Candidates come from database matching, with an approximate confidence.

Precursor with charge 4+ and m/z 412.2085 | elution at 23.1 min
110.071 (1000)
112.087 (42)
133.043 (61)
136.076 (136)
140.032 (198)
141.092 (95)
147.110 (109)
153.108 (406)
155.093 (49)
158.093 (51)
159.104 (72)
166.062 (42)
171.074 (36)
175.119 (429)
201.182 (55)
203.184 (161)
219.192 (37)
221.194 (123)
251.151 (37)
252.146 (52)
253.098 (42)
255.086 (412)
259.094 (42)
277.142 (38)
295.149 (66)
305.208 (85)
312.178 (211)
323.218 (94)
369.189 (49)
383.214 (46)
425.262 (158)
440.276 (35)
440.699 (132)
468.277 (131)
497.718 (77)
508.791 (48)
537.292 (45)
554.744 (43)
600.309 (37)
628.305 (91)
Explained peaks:
- imm. H, 110.07
- imm. R-NH3, 112.09
- imm. C(cam), 133.04
- imm. Y, 136.08
- y1-NH3, 158.09
- y1, 175.12
- internal-IH, 251.15
- y2-NH3, 295.15
- y2, 312.18
- y3, 425.26
- a1, 440.28
- b4++, 440.70
- b1, 468.28
- b5++, 497.72
- b6++, 554.74
- a2, 600.31
- b2, 628.31
Ranked matches:
#1 (+304.21)-YC(+57.02)HDNNIIHR [confident]
Mods: an iTRAQ 8-plex tag on the N-terminus and carbamidomethylation on C2 | Theoretical neutral mass: 1644.8098 Da | Precursor neutral mass: 1644.805 Da | Residues whose order the peaks leave open: H3-D4

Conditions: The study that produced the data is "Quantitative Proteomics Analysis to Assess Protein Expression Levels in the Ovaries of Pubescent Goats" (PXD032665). Organism of origin: Capra hircus. The sample: strain: Anhui white goat; material: ovary; itraq mix: prepubertal and pubertal ovaries. Peptides were generated by digestion with trypsin. Note that the instrument was Q Exactive HF.